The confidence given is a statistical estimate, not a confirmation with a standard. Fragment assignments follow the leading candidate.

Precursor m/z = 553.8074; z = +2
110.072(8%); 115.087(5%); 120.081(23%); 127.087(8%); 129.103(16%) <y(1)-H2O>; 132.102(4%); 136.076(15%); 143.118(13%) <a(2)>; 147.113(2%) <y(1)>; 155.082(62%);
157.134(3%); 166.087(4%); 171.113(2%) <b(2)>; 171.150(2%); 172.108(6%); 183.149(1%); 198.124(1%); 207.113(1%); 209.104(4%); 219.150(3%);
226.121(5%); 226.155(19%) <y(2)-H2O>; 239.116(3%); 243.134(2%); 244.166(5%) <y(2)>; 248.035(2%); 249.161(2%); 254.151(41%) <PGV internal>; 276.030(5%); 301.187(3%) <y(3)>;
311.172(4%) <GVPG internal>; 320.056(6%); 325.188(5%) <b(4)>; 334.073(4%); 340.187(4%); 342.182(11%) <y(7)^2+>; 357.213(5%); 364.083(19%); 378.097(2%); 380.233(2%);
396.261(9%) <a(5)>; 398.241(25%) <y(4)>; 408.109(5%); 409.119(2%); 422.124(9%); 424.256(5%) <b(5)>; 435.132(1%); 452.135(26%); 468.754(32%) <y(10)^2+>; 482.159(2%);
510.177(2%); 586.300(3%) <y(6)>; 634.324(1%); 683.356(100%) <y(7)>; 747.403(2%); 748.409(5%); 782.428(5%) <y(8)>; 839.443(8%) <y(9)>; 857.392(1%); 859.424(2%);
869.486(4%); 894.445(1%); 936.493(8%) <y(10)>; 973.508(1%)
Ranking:
* GLPGVPGMPGPK | 99%
Chemical formula: C50H83N13O13S
Mass error: +4.4 ppm
Cleavages seen: 9 of 11
Protein match: Collectin-12 (COLEC12, Q5KU26)
Precursor neutral mass: 1105.600 Da
Stretches of unproven order: G1-L2, G7-M8

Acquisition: Species sampled: Homo sapiens. HLA class I peptidomes were profiled by immunoprecipitation and LC-MS/MS across several cancer cell lines and primary fibroblasts to examine how protein abundance and turnover shape antigen presentation. Peptides from multiple allelic binding specificities were identified, and binding motifs were determined. The sample: material: cells; extract: HLA class I bound peptides (immunoprecipitation); method: Q Exactive. Fragmented using HCD.